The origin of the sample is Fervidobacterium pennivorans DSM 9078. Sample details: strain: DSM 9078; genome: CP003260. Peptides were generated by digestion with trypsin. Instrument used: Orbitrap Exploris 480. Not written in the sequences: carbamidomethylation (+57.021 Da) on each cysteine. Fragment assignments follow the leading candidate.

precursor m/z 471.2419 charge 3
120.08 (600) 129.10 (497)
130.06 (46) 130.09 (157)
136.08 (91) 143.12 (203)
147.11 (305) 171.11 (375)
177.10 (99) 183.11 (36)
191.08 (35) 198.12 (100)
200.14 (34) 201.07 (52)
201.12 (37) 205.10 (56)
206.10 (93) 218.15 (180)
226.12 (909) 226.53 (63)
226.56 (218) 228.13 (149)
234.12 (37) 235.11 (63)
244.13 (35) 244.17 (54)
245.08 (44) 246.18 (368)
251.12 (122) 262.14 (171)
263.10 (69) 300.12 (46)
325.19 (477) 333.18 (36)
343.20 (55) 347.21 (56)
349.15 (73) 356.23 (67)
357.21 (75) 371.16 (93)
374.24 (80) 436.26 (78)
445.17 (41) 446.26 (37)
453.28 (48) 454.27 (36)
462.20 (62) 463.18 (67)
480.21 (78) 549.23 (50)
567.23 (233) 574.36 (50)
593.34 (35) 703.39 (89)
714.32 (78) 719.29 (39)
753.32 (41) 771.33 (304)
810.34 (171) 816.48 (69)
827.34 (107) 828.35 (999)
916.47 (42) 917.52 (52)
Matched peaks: {"147.11": "y1+", "218.15": "y2+", "333.18": "y3+", "446.26": "y4+", "574.36": "y5+", "703.39": "y6+", "816.48": "y7+", "917.52": "y8+", "129.10": "y1-H2O+", "130.09": "y1-NH3+", "200.14": "y2-H2O+", "201.12": "y2-NH3+", "343.20": "y6-H2O++", "251.12": "a2+", "120.08": "imm. F"}
Call: MFDTTLEKLDAK
Probability: 99%
Competing matches: none found
Modified residues: none | Chemical formula: C62H102N14O21S | Bond coverage: 8 of 11 | Protein's organism: Fervidobacterium pennivorans | Residues the ladder does not order: M1-T4